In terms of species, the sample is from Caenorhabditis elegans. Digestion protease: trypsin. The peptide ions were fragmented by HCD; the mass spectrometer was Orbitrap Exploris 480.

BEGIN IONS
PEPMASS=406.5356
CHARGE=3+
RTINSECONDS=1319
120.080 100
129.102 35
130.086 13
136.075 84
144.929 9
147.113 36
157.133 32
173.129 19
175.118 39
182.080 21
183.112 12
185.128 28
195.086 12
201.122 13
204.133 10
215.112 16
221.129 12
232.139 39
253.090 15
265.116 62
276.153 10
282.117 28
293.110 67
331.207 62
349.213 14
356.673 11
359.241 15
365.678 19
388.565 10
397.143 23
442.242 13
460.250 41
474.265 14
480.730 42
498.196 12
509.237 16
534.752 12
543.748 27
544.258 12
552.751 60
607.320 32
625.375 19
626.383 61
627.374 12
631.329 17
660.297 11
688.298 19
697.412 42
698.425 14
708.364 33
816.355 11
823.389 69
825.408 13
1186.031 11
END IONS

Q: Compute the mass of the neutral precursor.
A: 1216.585 Da = 3 × (m/z − 1.00728).

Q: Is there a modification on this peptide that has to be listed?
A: No modifications to list.

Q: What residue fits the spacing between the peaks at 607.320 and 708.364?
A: Spacing 101.044 -> threonine (T), residue mass 101.048.

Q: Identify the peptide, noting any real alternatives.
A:
  LSGHDTFEVGR	0.99

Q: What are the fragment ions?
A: 175.118 [y1], 232.139 [y2], 331.207 [y3], 460.250 [y4], 607.320 [y5], 708.364 [y6], 823.389 [y7], 480.730 [y8++], 509.237 [y9++], 552.751 [y10++], 201.122 [b2], 215.112 [y2-NH3], 442.242 [y4-H2O], 543.748 [y10-H2O++], 183.112 [b2-H2O], 173.129 [a2], 195.086 [internal-GH], 253.090 [internal-HD], 282.117 [internal-SGH], 397.143 [internal-SGHD], 120.080 [Imm-F]

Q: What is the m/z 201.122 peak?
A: Peak m/z 201.122 -> b2: the first 2 residues (LS), charge 1+.

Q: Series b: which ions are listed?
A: b2.

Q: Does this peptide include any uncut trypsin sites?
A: No missed cleavages.

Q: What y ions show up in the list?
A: y1, y2, y3, y4, y5, y6, y7, y8, y9 and y10.